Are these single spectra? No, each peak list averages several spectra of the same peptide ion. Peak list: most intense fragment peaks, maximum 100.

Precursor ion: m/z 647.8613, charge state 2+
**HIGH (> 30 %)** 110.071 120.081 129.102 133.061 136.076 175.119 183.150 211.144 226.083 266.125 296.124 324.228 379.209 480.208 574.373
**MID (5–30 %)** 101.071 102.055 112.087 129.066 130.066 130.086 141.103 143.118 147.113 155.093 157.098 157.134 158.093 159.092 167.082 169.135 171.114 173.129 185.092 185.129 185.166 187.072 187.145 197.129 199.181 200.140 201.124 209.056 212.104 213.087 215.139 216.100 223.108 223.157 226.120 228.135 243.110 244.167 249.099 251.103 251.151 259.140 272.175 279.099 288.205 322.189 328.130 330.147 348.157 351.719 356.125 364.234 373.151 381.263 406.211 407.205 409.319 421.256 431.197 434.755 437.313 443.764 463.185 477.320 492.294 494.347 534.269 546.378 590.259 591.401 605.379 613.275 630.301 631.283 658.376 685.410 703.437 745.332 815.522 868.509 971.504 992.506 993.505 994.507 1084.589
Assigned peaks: y1 = 133.061; y2 = 296.124; y4 = 480.208; y6 = 745.332; y8 = 971.504; y9 = 1084.589; b2 = 211.144; b3 = 324.228; b4 = 437.313; b7 = 815.522; y2-NH3 = 279.099; y4-NH3 = 463.185; y5-H2O = 590.259; a2 = 183.150; a4 = 409.319; PSY-H2O internal = 330.147; PSY internal = 348.157; LIH internal = 364.234; IHQ internal = 379.209; LLIH internal = 477.320; LIHQ internal = 492.294; PLLIH internal = 574.373; Imm-Q = 101.071; Imm-H = 110.071; Imm-Y = 136.076
Candidate peptides:
* IPLLIHQPSYN	firm, 99%
PTMs: none | Chemical formula: C61H95N15O16 | Cleavages seen: 7 of 10 | Protein: L-glyceraldehyde 3-phosphate reductase (gpr, Q46851) | Residues: 187-197 | Taxon: Escherichia coli

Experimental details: Taxon: Escherichia coli. Fragmentation: HCD.